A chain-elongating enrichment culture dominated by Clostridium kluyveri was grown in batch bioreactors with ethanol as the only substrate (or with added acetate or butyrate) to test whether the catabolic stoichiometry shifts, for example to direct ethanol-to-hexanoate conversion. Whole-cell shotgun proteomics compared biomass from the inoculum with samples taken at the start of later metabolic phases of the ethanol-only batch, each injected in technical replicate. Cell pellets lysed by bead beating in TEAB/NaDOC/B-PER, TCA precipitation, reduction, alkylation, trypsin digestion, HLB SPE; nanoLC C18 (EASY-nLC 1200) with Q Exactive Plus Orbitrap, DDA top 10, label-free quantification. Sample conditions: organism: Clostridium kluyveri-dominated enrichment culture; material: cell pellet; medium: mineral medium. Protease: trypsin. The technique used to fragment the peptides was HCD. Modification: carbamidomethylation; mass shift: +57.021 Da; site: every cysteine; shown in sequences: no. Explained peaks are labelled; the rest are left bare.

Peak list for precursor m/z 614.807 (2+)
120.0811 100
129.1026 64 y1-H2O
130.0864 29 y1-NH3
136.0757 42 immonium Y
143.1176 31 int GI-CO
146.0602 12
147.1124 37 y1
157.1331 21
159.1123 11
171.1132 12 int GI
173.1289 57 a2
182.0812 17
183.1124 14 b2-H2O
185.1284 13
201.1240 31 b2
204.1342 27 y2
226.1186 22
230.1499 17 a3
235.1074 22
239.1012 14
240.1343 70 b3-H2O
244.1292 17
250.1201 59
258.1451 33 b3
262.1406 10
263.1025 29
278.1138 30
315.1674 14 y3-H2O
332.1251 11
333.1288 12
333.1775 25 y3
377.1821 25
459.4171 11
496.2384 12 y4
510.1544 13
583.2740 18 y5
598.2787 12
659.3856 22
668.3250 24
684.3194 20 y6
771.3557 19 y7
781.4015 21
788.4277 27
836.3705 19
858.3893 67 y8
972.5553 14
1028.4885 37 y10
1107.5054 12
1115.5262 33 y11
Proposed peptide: ISGISSTSYEGK, 99%
Formula: C52H85N13O21 | Bonds covered: 11 of 11 | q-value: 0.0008